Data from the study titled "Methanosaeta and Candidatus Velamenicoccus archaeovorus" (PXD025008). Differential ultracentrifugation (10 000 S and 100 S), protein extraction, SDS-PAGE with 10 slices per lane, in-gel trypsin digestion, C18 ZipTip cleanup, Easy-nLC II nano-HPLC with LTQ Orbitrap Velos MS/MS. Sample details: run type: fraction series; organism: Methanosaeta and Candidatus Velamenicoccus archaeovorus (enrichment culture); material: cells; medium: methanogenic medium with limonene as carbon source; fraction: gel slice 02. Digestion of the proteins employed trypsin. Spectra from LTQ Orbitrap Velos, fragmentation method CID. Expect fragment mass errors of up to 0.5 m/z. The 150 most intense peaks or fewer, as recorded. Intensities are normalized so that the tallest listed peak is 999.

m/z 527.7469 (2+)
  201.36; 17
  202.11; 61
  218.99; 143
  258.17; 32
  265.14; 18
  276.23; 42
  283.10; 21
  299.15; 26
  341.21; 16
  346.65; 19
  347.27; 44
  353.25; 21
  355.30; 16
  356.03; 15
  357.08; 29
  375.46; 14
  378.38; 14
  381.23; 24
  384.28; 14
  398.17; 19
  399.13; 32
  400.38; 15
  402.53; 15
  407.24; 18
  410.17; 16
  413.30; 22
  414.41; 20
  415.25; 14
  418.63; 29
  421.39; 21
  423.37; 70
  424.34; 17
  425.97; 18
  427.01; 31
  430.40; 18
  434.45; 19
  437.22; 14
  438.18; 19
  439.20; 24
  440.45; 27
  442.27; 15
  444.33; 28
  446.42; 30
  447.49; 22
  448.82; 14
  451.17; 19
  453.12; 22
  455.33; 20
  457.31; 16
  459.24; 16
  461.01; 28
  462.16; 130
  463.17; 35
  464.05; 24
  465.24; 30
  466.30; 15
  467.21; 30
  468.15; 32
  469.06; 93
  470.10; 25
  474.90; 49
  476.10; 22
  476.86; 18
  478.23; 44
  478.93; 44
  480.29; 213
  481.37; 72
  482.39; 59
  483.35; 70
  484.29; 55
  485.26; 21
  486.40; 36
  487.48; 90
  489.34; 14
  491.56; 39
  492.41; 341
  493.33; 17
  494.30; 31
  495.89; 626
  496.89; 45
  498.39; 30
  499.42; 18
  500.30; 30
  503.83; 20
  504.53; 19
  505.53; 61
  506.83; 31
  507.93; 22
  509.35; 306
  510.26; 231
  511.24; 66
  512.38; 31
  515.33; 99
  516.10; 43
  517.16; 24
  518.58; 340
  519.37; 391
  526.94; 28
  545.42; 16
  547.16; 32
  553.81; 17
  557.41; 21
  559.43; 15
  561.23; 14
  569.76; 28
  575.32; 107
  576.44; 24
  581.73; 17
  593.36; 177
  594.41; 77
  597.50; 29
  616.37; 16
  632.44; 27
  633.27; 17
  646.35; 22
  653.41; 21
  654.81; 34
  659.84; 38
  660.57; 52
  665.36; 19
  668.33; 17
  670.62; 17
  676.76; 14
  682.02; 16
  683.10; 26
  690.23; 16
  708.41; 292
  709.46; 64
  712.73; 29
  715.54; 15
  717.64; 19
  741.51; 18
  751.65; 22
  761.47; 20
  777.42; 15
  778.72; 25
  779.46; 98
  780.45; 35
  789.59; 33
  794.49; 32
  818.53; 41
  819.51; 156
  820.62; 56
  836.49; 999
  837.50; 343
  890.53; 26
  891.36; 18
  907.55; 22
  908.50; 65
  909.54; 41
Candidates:
#1 AM[Oxidation]QDLGFEK - secure, 99%
PTMs: oxidation on M2 | Molecular formula: C45H71N11O16S | Bonds covered: 8 of 8 | Precursor neutral mass: 1053.479 Da | Residues the ladder does not order: none
Peak identities:
218.99,b2
258.17,y2-H2O
276.23,y2
347.27,b3
423.37,y3
424.34,y3 isotope
462.16,b4
463.17,b4 isotope
480.29,y4
481.37,y4 isotope
492.41,y8++
518.58,precursor-H2O++
575.32,b5
593.36,y5
594.41,y5 isotope
708.41,y6
709.46,y6 isotope
779.46,b7
780.45,b7 isotope
819.51,y7-NH3
820.62,y7-NH3 isotope
836.49,y7
837.50,y7 isotope
890.53,b8-H2O
891.36,b8-H2O isotope
908.50,b8
909.54,b8 isotope